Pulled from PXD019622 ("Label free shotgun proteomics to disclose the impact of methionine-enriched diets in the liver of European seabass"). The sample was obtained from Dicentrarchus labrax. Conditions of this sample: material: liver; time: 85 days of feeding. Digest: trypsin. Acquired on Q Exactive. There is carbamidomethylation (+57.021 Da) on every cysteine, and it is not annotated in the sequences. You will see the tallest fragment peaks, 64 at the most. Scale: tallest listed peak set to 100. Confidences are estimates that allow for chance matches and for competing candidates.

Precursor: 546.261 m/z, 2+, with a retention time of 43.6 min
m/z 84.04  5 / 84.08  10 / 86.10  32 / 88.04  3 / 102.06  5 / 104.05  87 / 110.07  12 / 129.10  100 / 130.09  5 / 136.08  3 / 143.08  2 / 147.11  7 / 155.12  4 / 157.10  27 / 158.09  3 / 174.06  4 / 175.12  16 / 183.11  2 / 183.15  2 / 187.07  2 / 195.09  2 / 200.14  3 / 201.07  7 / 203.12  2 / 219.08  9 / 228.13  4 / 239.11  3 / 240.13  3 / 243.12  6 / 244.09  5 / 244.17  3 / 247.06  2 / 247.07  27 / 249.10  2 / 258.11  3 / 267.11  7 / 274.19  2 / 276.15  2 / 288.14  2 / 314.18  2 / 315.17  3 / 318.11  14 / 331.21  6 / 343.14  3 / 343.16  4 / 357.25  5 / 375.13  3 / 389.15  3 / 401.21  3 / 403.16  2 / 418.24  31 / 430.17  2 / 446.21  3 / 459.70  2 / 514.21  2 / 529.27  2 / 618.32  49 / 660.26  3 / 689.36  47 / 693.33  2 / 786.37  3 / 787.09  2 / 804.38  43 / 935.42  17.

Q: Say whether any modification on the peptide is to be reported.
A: No.

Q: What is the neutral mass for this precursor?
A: A neutral mass of 1090.507 Da follows from (m/z − 1.00728) × 2.

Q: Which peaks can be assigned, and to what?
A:
ion	m/z
y1	175.12
y2	274.19
y3	331.21
y4	418.24
y6	618.32
y7	689.36
y8	804.38
y9	935.42
b2	157.10
b3	288.14
b4	403.16
y1-NH3	158.09
y3-NH3	314.18
y4-NH3	401.21
y5-H2O	529.27
y8-H2O	786.37
y9-NH3++	459.70
a2	129.10
int AA	143.08
int DA	187.07
int MD-CO	219.08
int MD	247.07
int DAA	258.11
int MDA	318.11
int MDAA	389.15
Imm-E-H2O	84.04
Imm-D	88.04
Imm-E	102.06
Imm-M	104.05

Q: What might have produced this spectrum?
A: GVMDAAESGVR, 0.99

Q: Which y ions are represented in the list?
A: y1, y2, y3, y4, y6, y7, y8 and y9.

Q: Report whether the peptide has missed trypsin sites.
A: Missed cleavages: none.

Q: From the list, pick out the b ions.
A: b2, b3 and b4.

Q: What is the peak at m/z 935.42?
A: The peak at m/z 935.42 belongs to y9, i.e. the last 9 residues (MDAAESGVR), charge 1+.